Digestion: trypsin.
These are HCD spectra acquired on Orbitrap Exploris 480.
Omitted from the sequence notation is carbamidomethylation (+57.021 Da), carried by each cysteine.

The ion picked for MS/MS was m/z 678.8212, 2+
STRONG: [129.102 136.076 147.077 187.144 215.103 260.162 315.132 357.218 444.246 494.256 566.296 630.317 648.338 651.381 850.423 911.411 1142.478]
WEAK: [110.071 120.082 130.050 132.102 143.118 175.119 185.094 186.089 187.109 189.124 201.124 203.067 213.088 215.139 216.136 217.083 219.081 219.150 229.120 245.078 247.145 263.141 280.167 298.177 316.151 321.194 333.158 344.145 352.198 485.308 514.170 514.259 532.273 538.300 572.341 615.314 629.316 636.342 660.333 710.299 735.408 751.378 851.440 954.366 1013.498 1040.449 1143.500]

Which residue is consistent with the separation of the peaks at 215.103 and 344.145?
Spacing 129.042 -> glutamate (E), residue mass 129.043.

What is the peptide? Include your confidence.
{"VDEYDYSKPLQ": 0.99}

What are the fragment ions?
147.077 is y1, 260.162 is y2, 357.218 is y3, 485.308 is y4, 572.341 is y5, 735.408 is y6, 850.423 is y7, 1013.498 is y8, 215.103 is b2, 344.145 is b3, 130.050 is y1-NH3, 187.109 is a2, 316.151 is a3, 136.076 is imm(Y)

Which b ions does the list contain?
b2 and b3.